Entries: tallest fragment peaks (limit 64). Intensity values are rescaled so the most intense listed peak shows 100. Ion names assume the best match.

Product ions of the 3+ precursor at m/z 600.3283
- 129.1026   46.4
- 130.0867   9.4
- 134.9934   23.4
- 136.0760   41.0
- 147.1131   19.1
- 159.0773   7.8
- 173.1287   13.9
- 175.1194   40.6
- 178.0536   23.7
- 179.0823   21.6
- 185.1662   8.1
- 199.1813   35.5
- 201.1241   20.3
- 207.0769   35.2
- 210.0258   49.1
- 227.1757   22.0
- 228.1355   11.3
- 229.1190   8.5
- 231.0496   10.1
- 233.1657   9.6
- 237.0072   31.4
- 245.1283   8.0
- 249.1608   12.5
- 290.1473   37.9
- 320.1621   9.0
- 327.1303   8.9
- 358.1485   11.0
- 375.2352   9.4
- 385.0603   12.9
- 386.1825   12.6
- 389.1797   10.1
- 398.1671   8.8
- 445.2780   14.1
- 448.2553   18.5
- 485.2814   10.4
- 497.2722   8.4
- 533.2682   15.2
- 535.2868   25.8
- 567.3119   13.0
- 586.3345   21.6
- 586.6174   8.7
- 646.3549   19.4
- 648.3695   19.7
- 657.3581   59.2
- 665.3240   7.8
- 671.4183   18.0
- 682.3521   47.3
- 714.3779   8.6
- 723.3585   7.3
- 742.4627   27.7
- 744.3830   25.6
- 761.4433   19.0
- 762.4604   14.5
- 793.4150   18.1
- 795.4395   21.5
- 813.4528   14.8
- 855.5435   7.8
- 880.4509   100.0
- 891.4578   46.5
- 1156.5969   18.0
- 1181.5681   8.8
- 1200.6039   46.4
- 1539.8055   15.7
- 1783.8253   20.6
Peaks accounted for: 147.1131 y1, 445.2780 y4, 657.3581 y6, 744.3830 y7, 891.4578 y8, 229.1190 b2, 682.3521 b6, 795.4395 b7, 129.1026 y1-H2O, 130.0867 y1-NH3, 665.3240 b6-NH3, 201.1241 a2, 398.1671 int. PDGQ
Possible peptides:
1. DLKPNNLLFSPDGQIK (confidence 0.99)
Mods: none
Chemical formula: C81H131N21O25
Theoretical neutral mass: 1797.9625 Da
Mass error: +0.3 ppm
Matched intensity: 25%
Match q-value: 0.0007
Taxon: Saccharomyces cerevisiae
Precursor neutral mass: 1797.963 Da

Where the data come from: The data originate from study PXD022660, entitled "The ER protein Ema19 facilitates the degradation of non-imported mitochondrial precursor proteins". Organisms in this study: Chlamydomonas reinhardtii and Saccharomyces cerevisiae. Peptides were produced with trypsin as the protease. Which instrument? Q Exactive HF. These are deconvoluted peaks, so an ion of higher charge, the precursor included, can appear at its 1+ m/z.